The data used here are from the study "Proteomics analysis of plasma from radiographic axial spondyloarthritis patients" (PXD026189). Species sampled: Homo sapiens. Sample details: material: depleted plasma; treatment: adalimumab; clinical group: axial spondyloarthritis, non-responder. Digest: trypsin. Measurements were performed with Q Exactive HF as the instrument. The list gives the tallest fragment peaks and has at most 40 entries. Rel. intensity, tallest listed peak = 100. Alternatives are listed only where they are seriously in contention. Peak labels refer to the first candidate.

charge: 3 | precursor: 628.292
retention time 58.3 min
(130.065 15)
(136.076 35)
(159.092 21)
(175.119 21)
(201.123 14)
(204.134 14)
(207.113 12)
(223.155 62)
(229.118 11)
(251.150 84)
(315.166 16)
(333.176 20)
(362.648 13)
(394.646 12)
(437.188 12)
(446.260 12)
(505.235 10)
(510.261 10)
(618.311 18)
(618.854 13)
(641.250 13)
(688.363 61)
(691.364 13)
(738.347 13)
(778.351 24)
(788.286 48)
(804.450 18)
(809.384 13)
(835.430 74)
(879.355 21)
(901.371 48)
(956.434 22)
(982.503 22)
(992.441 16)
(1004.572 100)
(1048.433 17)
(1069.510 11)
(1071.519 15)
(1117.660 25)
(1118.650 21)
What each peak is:
* 204.134 = y2 +GK
* 333.176 = y3 +E
* 446.260 = y4 +I
* 688.363 = y7 +GNA
* 835.430 = y8 +F
* 982.503 = y9 +F
* 641.250 = b6
* 788.286 = b7 +M(+15.99)
* 394.646 = b7++
* 901.371 = b8 +L
* 1048.433 = b9 +F
* 315.166 = y3-H2O
Proposed sequence: TEHGSEM(+15.99)LFFGNAIEGK (prob. 99%)
PTMs: oxidation on M7
Calculated mass: 1881.8567 Da
Cleavages seen: 8 of 16
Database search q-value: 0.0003
Protein: Apolipoprotein B-100 (APOB, P04114)
Precursor neutral mass: 1881.854 Da